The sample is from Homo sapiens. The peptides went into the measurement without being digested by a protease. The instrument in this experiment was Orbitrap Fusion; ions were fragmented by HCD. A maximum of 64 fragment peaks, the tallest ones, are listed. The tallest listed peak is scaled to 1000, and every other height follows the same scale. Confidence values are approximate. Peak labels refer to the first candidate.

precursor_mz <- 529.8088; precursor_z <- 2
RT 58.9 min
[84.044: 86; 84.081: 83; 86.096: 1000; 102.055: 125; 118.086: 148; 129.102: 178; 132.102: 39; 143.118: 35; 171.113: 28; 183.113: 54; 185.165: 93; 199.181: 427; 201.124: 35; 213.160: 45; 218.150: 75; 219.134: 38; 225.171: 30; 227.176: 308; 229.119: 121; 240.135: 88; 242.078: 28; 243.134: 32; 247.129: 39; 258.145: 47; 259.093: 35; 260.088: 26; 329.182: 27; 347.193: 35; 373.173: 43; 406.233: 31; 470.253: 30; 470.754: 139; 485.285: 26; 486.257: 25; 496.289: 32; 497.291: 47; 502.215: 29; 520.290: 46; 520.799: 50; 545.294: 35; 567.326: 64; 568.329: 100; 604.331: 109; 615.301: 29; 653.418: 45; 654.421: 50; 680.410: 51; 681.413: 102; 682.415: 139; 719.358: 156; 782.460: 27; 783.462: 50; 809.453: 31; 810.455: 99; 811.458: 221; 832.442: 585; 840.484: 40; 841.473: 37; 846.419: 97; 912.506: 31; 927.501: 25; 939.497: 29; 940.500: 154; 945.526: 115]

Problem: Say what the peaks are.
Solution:
immonium E-H2O: 84.044
immonium K-NH3: 84.081
immonium L/I: 86.096
immonium E: 102.055
internal GL-CO: 143.118
internal GL: 171.113
a2: 199.181
y2-NH3: 201.124
y2: 218.150
b2: 227.176
internal LD: 229.119
internal EK-H2O: 240.135
internal DSG-H2O: 242.078
internal LE: 243.134
internal EK: 258.145
internal DSG: 260.088
y3-H2O: 329.182
y3: 347.193
internal LDSG: 373.173
b9²⁺: 485.285
parent-H2O²⁺: 520.799
y6: 604.331
y7: 719.358
y8: 832.442
b8: 841.473
y9: 945.526

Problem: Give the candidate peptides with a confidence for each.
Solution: ILLDSGLEKA, probability 99%
Probably mixed in: RLPEAIEEV (2+), giving y1 118.086, y2 247.129, b4 496.289, b5 567.326, b6 680.410, b7 809.453